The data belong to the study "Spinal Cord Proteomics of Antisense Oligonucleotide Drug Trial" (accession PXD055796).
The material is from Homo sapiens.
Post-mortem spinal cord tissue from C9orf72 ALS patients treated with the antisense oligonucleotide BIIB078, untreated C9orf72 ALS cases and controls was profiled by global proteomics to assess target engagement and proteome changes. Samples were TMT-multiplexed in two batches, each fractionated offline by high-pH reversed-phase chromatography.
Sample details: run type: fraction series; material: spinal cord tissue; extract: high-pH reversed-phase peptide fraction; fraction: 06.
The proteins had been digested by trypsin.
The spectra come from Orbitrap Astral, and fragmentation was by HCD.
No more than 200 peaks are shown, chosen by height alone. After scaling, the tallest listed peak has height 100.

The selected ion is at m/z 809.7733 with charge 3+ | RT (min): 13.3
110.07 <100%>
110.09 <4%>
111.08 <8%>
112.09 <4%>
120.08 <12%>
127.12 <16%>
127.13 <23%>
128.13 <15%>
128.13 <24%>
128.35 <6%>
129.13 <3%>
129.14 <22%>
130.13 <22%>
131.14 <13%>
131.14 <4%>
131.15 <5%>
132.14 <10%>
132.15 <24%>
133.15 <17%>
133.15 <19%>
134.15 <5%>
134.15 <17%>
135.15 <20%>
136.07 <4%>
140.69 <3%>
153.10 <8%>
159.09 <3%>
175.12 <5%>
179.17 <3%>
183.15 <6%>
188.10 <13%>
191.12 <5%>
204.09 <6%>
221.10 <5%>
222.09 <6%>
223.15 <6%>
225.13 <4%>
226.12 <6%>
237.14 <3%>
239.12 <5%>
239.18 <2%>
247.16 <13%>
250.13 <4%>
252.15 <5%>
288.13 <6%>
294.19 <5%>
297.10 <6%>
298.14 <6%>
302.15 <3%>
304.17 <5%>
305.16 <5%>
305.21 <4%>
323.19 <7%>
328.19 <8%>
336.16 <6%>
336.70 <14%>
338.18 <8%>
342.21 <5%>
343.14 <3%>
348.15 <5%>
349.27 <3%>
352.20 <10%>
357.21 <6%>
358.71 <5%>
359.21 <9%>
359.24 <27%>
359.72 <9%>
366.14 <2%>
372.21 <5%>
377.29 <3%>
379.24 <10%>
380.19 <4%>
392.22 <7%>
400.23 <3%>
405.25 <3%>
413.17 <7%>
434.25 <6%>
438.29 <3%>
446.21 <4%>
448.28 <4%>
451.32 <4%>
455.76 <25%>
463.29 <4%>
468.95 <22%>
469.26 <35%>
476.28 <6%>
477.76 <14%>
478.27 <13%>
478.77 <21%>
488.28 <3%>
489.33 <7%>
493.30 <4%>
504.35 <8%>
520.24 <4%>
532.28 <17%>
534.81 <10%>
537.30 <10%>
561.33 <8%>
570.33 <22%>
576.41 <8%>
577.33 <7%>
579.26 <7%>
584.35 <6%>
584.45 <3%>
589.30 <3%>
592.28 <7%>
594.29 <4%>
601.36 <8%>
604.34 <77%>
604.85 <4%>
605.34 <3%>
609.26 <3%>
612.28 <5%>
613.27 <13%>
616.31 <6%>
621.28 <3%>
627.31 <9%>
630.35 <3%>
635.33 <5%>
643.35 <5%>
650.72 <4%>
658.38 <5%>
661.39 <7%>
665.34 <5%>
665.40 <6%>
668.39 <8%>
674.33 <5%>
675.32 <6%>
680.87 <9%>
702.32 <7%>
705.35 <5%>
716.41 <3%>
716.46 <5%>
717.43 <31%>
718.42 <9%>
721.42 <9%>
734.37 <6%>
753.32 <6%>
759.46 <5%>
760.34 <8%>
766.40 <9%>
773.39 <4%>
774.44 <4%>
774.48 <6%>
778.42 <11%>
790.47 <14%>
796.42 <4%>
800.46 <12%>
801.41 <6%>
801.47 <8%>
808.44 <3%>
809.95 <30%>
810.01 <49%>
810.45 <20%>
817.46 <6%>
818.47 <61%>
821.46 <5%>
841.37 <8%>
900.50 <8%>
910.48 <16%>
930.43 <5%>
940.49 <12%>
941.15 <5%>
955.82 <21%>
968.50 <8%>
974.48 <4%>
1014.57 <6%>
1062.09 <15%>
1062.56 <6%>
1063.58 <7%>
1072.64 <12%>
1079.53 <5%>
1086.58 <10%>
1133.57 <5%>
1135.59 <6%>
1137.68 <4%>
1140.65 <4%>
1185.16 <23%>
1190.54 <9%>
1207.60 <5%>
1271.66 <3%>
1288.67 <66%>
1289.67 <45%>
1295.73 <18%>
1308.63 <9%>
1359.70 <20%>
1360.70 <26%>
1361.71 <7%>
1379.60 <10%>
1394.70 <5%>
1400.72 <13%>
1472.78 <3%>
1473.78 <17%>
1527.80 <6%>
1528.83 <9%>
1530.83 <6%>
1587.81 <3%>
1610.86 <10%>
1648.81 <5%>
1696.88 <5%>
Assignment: [TMTpro]-GNQLTHLAPEAFWGLEALR
Est. probability: 0.99
Molecular formula: C105[13C]7H172N28[15N]2O30 | Calculated monoisotopic mass: 2426.3031 Da | From protein: TLR4 interactor with leucine rich repeats (TRIL, Q7L0X0) | Position in protein: 262-280 | Taxon: Homo sapiens | Measured neutral mass: 2426.298 Da
Peak assignments:
m/z 110.07: H immonium
m/z 111.08: H immonium iso1
m/z 112.09: R-NH3 immonium
m/z 120.08: F immonium
m/z 127.12: reporter
m/z 127.13: reporter
m/z 128.13: reporter
m/z 128.13: reporter
m/z 129.13: reporter
m/z 129.14: reporter
m/z 130.13: reporter
m/z 131.14: reporter
m/z 131.14: reporter
m/z 131.15: reporter
m/z 132.14: reporter
m/z 132.15: reporter
m/z 133.15: reporter
m/z 133.15: reporter
m/z 134.15: reporter
m/z 134.15: reporter
m/z 135.15: reporter
m/z 159.09: W immonium
m/z 175.12: y1+
m/z 298.14: internal-APE
m/z 305.21: cleaved tag
m/z 342.21: y3-NH3+
m/z 348.15: internal-EAF
m/z 352.20: internal-LTH
m/z 359.24: y3+
m/z 448.28: a2+
m/z 469.26: b6-H2O++
m/z 476.28: b2+
m/z 488.28: y4+
m/z 534.81: b7++
m/z 561.33: b8-H2O++
m/z 570.33: b8++
m/z 584.35: y5-NH3+
m/z 601.36: y5+
m/z 604.34: b3+
m/z 605.34: b3+ iso1
m/z 658.38: y6+
m/z 717.43: b4+
m/z 790.47: a5+
m/z 796.42: y14-H2O++
m/z 800.46: b5-H2O+
m/z 801.47: b5-H2O+ iso1
m/z 818.47: b5+
m/z 1062.56: y9+
m/z 1271.66: y11-NH3+
m/z 1288.67: y11+
m/z 1289.67: y11+ iso1
m/z 1359.70: y12+
m/z 1360.70: y12+ iso1
m/z 1361.71: y12+ iso2
m/z 1472.78: y13+